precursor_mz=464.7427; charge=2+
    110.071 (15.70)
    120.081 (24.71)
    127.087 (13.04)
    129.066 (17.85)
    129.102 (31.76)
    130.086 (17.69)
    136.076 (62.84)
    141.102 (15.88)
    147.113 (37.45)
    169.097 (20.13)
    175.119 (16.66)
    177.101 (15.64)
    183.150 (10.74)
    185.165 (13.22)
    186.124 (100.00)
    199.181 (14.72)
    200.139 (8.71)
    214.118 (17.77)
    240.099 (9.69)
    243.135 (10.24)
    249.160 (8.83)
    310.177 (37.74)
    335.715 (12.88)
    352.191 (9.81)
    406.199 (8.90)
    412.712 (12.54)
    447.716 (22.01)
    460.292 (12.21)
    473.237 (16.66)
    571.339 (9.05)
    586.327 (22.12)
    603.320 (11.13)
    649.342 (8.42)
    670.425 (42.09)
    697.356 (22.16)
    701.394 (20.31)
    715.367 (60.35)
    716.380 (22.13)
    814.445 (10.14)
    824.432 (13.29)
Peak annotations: y1 +K = 147.11; y2 +Y = 310.18; y3 +Y = 473.24; y4 +L = 586.33; y5 +E = 715.37; y6 +V = 814.45; b2 +NV = 214.12; y1-H2O = 129.10; y1-NH3 = 130.09; y5-H2O = 697.36; a2 = 186.12; internal EL = 243.14; internal ELY = 406.20; imm Y = 136.08
Possible sequences:
1. NVELYYK	0.99
Mods: none
Monoisotopic mass: 927.4702 Da
Precursor error: +0.7 ppm
Cleavage: one end was not made by the enzyme
Residues the ladder does not order: none

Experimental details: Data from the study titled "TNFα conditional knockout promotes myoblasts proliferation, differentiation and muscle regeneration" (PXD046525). The sample comes from Mus musculus. The sample: material: primary myoblasts; genotype: floxed control (Tnf flox); time: 2 days differentiation; extract: cytoplasmic protein fraction. The protease here was trypsin. Fragmentation: HCD; instrument: Orbitrap Exploris 480.